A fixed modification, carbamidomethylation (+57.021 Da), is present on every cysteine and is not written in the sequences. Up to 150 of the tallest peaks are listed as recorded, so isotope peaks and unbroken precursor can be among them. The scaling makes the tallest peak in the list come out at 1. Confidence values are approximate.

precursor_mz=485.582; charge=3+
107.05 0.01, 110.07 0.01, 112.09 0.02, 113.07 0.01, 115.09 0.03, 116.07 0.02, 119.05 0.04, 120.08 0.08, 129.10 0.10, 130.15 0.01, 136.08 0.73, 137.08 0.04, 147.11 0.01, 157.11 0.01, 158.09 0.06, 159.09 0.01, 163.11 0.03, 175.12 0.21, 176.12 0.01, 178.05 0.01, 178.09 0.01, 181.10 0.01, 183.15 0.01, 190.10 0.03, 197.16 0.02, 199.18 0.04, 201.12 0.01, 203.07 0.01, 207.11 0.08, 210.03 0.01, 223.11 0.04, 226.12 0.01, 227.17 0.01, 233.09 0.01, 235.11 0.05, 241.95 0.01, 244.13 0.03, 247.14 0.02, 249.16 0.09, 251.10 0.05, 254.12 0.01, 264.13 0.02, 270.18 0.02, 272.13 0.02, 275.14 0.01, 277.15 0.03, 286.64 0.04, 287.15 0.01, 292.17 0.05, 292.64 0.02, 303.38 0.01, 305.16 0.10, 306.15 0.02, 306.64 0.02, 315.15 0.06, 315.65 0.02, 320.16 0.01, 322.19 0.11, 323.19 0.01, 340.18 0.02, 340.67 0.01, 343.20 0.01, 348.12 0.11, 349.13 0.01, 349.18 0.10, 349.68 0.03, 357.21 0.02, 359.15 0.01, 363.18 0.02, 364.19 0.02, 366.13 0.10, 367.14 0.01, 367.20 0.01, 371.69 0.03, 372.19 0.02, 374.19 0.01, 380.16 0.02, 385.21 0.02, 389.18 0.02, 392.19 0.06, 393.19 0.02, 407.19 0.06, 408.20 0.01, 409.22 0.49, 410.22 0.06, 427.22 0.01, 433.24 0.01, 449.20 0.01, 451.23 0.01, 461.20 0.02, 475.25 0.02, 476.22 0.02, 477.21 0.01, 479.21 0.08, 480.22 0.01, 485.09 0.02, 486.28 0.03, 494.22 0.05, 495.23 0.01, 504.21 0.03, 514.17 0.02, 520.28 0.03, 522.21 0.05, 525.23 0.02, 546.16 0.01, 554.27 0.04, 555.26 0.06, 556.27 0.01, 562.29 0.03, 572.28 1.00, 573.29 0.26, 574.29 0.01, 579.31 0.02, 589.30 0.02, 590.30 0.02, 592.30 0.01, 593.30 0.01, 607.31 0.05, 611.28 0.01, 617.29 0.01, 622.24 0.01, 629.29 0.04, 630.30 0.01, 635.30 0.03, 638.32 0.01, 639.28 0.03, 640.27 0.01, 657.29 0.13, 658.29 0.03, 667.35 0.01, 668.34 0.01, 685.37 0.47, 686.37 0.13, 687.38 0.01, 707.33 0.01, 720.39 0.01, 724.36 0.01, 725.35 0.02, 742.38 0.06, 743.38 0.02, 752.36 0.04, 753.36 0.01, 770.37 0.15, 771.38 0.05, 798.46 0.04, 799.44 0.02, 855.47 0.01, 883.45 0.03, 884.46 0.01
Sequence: YKDSYLLYSFR (confidence 99%)
Cleavages seen: 9 of 10; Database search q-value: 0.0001; Order not shown by the fragments: Y1-K2
Fragment assignments: {"112.09": "immonium R-NH3", "120.08": "immonium F", "136.08": "immonium Y", "137.08": "immonium Y isotope", "157.11": "y(1)-H2O", "158.09": "y(1)-NH3", "175.12": "y(1)", "176.12": "y(1) isotope", "199.18": "internal-LL-CO", "203.07": "internal-DS", "207.11": "internal-SF-CO", "223.11": "internal-SY-CO", "227.17": "internal-LL", "233.09": "internal-SY-H2O", "235.11": "internal-SF", "244.13": "internal-KD", "249.16": "internal-YL-CO", "251.10": "internal-SY", "275.14": "b(2)-NH3", "277.15": "internal-YL", "286.64": "y(4)++", "287.15": "y(4)++ isotope", "292.17": "b(2)", "305.16": "y(2)-NH3", "322.19": "y(2)", "323.19": "y(2) isotope", "348.12": "internal-DSY-H2O", "364.19": "internal-SYL", "366.13": "internal-DSY", "367.14": "internal-DSY isotope", "389.18": "b(3)-H2O", "392.19": "y(3)-NH3", "407.19": "b(3)", "408.20": "b(3) isotope", "409.22": "y(3)", "410.22": "y(3) isotope", "476.22": "b(4)-H2O", "479.21": "internal-DSYL", "480.22": "internal-DSYL isotope", "494.22": "b(4)", "495.23": "b(4) isotope", "554.27": "y(4)-H2O", "555.26": "y(4)-NH3", "572.28": "y(4)", "573.29": "y(4) isotope", "574.29": "y(4) 2nd isotope", "629.29": "a(5)", "639.28": "b(5)-H2O", "657.29": "b(5)", "658.29": "b(5) isotope", "667.35": "y(5)-H2O", "668.34": "y(5)-NH3", "685.37": "y(5)", "686.37": "y(5) isotope", "687.38": "y(5) 2nd isotope", "742.38": "a(6)", "743.38": "a(6) isotope", "752.36": "b(6)-H2O", "770.37": "b(6)", "771.38": "b(6) isotope", "798.46": "y(6)", "883.45": "b(7)", "884.46": "b(7) isotope"}

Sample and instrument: The proteins were cleaved with trypsin. Run on Q Exactive, fragmented with HCD.